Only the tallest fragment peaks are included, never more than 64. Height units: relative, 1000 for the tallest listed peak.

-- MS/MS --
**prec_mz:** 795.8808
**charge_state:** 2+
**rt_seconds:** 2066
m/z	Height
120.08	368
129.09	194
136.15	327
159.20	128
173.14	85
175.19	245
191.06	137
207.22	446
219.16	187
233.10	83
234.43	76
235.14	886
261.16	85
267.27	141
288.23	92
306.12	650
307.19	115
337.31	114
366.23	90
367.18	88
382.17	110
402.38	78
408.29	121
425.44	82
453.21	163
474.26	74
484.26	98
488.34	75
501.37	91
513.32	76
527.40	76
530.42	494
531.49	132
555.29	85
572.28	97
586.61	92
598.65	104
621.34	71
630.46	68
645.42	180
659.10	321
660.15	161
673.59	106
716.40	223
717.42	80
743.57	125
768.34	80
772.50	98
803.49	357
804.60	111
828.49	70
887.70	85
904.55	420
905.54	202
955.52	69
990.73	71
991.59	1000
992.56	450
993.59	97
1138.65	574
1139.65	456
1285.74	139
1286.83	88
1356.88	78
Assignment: AYAFFSTSADQGAVR 99%
Elemental formula: C71H103N19O23
Backbone bonds with an ion: 10 of 14
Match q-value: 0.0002
Protein match: Dihydroxy-acid dehydratase (ilvD, P57656)
Measured neutral mass: 1589.747 Da
What each peak is: y10 (991.59); b2 (235.14); b3 (306.12); y11 (1138.65); y5 (530.42); y11 isotope (1139.65); y10 isotope (992.56); a2 (207.22); y9 (904.55); F immonium (120.08); y8 (803.49); Y immonium (136.15); y1 (175.19); y7 (716.40); y9 isotope (905.54); y6 (645.42); b4 (453.21); y12 (1285.74); y5 isotope (531.49); y8 isotope (804.60); a5 (572.28); b3-H2O (288.23); y12 isotope (1286.83); y7 isotope (717.42); y13 (1356.88); y5-NH3 (513.32)

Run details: organism=Buchnera aphidicola str. APS (Acyrthosiphon pisum). The proteins were cleaved with trypsin. Instrument | Orbitrap Fusion. Expect fragment mass errors of up to 0.5 m/z.